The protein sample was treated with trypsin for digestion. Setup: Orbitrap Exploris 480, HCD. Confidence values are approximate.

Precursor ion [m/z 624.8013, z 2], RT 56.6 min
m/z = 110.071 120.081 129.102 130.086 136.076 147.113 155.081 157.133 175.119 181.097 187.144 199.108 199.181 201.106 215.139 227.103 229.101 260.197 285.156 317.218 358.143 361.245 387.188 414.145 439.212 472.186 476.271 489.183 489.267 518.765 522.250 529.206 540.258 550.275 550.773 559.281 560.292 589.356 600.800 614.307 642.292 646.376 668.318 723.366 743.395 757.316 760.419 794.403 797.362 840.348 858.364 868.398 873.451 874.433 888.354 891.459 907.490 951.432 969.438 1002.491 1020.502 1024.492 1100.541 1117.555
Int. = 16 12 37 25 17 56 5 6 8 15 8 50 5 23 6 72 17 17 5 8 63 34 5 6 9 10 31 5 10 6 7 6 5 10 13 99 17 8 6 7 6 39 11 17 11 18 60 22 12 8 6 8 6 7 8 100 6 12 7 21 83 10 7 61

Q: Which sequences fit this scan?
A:
* MPEMNGIDTLK, 99%

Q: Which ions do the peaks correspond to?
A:
* 891.46 = y8
* 559.28 = y10²⁺
* 1020.50 = y9
* 227.10 = internal PE
* 358.14 = b3
* 1117.56 = y10
* 760.42 = y7
* 147.11 = y1
* 199.11 = internal PE-CO
* 646.38 = y6
* 129.10 = y1-H2O
* 361.25 = y3
* 476.27 = y4
* 130.09 = y1-NH3
* 201.11 = a2
* 1002.49 = y9-H2O
* 260.20 = y2
* 229.10 = b2
* 550.77 = y10-NH3²⁺
* 743.40 = y7-NH3
* 472.19 = internal PEMN
* 550.28 = y10-H2O²⁺
* 589.36 = y5
* 187.14 = internal TL-CO
* 888.35 = b8
* 874.43 = y8-NH3
* 215.14 = internal TL
* 529.21 = internal PEMNG
* 873.45 = y8-H2O
* 642.29 = internal PEMNGI
* 489.18 = b4
* 387.19 = internal GIDT
* 285.16 = internal NGI

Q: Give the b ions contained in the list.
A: b2, b3, b4 and b8.

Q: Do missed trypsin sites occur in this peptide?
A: No, none.